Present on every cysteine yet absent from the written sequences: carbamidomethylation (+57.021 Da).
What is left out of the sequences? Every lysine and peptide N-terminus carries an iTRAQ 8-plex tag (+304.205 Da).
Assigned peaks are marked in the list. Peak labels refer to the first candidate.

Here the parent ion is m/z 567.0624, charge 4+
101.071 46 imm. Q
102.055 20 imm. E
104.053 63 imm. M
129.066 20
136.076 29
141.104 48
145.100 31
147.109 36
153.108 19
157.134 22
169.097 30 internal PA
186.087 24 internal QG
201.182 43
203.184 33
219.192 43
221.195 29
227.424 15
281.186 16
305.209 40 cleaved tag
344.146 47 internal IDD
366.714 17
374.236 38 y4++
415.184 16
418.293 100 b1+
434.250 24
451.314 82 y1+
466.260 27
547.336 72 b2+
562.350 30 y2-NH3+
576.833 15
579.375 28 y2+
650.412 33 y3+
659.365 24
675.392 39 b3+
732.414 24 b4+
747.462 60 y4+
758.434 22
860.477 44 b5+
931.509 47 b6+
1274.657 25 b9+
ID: LEQGQAIDDLMPAQK - 0.99
Mods: only the fixed ones; Elemental formula: C84[13C]14H165N25[15N]2O31S; Calculated mass: 2264.2296 Da; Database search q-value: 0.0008; Protein's organism: Capra hircus; Observed mass: 2264.220 Da

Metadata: Organism: Capra hircus. Recorded for this sample: strain: Anhui white goat; material: ovary; itraq mix: prepubertal and pubertal ovaries. Protease: trypsin. The data come from Q Exactive HF.